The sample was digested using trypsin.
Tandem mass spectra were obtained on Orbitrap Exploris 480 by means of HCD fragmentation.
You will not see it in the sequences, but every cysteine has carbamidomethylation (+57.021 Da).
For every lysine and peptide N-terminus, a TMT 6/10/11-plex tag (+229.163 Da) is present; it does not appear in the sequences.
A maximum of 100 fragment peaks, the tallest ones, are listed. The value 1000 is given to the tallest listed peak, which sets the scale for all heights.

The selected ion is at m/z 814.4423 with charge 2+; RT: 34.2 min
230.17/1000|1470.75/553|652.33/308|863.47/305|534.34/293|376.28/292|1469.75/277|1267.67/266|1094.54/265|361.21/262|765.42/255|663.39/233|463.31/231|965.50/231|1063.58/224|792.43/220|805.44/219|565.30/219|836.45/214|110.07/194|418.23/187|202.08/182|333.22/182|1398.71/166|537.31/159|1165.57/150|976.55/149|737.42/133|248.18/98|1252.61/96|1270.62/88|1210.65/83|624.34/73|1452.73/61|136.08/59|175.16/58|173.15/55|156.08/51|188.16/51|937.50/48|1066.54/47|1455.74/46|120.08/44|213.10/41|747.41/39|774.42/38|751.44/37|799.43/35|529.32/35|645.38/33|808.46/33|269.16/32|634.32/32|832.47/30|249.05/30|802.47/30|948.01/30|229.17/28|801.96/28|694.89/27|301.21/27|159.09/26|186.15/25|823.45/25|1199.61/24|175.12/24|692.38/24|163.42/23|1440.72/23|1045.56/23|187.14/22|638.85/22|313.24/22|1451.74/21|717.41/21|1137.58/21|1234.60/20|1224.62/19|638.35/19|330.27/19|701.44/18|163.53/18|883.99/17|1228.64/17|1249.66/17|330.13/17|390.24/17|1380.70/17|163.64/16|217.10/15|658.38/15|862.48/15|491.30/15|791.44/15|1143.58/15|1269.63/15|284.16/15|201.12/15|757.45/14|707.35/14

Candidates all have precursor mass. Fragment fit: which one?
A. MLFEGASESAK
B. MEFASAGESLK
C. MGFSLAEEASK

Answer: C

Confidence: 99%
Labelled peaks:
immonium F 120.08
int(SL) 201.12
intact tag 230.17
int(AEE) 330.13
a1 333.22
b1 361.21
y1 376.28
a2 390.24
b2 418.23
y2 463.31
y3 534.34
a3 537.31
b3 565.30
a4 624.34
b4-H2O 634.32
y4-H2O 645.38
b4 652.33
y4 663.39
a5 737.42
b5-H2O 747.41
b5 765.42
y5-H2O 774.42
y5 792.43
prec-H2O 2+ 805.44
a6 808.46
b6 836.45
y6 863.47
a7 937.50
b7 965.50
y7 976.55
y8 1063.58
a8 1066.54
b8 1094.54
a9 1137.58
b9 1165.57
y9 1210.65
a10 1224.62
b10-H2O 1234.60
y10-H2O 1249.66
b10 1252.61
y10 1267.67